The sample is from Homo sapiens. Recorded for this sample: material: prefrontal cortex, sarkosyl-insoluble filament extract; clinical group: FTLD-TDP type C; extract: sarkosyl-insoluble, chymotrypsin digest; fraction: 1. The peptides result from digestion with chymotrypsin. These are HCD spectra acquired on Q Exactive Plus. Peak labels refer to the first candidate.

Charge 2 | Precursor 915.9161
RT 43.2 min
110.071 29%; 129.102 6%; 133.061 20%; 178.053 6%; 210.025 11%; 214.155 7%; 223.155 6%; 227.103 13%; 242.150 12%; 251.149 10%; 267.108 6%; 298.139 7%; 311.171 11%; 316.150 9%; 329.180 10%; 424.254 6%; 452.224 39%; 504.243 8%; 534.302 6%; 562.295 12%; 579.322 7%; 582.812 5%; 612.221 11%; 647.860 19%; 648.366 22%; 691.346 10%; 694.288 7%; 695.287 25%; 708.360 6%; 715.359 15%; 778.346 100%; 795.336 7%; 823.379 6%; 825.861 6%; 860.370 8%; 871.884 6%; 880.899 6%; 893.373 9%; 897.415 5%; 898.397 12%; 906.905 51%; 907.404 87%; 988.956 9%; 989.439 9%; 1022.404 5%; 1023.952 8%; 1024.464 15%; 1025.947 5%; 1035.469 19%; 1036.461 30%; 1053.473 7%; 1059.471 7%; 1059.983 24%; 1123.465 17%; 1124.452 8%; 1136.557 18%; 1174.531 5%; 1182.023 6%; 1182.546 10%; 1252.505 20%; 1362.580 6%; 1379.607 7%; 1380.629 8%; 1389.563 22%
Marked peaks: 452.224 y3, 778.346 y6, 893.373 y7, 1022.404 y8, 1123.465 y9, 1252.505 y10, 1389.563 y11, 695.287 y11++, 795.336 y13++, 242.150 b2, 329.180 b3, 579.322 b5, 708.360 b6, 1053.473 b9, 1379.607 b12, 311.171 b3-H2O, 424.254 b4-H2O, 562.295 b5-NH3, 691.346 b6-NH3, 1035.469 b9-H2O, 1036.461 b9-NH3, 1362.580 b12-NH3, 214.155 a2, 906.905 precursor-H2O++, 907.404 precursor-NH3++, 223.155 int IH-CO, 251.149 int IH, 267.108 int HE, 110.071 immonium H
First choice: QLSIHETEDPNDNRY
Probability correct: 99%
Theoretical neutral mass: 1829.8180 Da | Share of listed intensity explained: 63% | Cleavages seen: 9 of 14 | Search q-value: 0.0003 | Protein match: Sodium/potassium-transporting ATPase subunit alpha-3 (ATP1A3, P13637) | Residues: 479-493 | Taxon: Homo sapiens | Measured neutral mass: 1829.818 Da | Residues whose order the peaks leave open: Q1-L2, P10-D12, N13-Y15